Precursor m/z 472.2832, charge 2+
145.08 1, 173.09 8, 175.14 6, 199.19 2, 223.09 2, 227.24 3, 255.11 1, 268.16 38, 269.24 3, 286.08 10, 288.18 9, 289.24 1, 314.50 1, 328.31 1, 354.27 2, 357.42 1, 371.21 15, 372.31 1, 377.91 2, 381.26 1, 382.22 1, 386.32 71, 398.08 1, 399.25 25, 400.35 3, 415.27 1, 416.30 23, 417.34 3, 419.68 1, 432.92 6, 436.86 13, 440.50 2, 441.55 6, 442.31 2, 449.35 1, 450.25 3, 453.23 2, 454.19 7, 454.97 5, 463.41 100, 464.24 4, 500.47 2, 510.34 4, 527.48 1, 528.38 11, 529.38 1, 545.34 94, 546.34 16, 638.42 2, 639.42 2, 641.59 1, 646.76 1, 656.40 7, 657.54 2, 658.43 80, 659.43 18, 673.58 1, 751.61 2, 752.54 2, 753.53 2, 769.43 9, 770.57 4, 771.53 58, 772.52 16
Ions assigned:
175.14	y1 +R
288.18	y2 +L
416.30	y3 +Q
545.34	y4 +E
658.43	y5 +L
771.53	y6 +L
386.32	y6++
436.86	y7++ +T
173.09	b2 +AT
286.08	b3 +L
399.25	b4 +L
528.38	b5 +E
656.40	b6 +Q
769.43	b7 +L
268.16	b3-H2O
510.34	b5-H2O
463.41	parent-H2O++
400.35	b4 13C
417.34	y3 13C
529.38	b5 13C
546.34	y4 13C
657.54	b6 13C
659.43	y5 13C
770.57	b7 13C
772.52	y6 13C
Rank 1: ATLLEQLR (confidence 0.99)
Mods: none
Molecular formula: C41H74N12O13
Share of listed intensity explained: 87%
From protein: Transaldolase (tal, A0A4Q0T7C9)
Observed mass: 942.552 Da
Residues whose order the peaks leave open: none

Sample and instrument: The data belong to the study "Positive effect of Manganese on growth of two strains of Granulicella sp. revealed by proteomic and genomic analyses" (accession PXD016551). The biological source of the sample is Granulicella sp. Sample conditions: strain: WH15; genome: CP042596; material: cells (cytosolic protein extract); time: day 4 of growth; medium: PSYL5 medium. The protease used was trypsin. Instrument: LTQ Orbitrap Velos; fragmentation: CID. The fragment scans are low resolution (about ±0.5 m/z).